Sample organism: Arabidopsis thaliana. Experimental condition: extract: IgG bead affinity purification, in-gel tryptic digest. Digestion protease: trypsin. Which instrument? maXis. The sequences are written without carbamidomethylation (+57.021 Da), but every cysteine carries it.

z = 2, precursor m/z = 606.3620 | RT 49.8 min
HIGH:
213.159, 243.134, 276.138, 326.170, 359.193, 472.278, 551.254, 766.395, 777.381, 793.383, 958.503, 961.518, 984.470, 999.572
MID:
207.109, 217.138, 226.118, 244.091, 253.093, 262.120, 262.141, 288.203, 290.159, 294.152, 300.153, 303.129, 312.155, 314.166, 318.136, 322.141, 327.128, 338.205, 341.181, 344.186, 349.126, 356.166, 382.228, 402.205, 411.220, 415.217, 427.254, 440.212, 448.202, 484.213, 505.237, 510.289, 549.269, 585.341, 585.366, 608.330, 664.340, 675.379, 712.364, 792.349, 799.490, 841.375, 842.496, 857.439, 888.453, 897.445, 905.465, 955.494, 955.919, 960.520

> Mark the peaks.
262.141 is y2 +DK, 359.193 is y3 +P, 472.278 is y4 +L, 585.366 is y5 +L, 799.490 is y7 +IT, 999.572 is y9 +AE, 213.159 is b2 +VL, 341.181 is y3-H2O

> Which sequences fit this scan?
{"VLAEITLLPDK": 0.98}

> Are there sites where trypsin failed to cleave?
None.

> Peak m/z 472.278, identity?
m/z 472.278 is identified as y4, representing the last 4 residues (LPDK), charge 1+.

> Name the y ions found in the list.
y2, y3, y4, y5, y7 and y9.

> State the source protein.
(thale cress) hypothetical protein (AT9943_LOCUS13300, A0A7G2ESW9), residues 93 to 103; it is shared, with other genes numbering 4.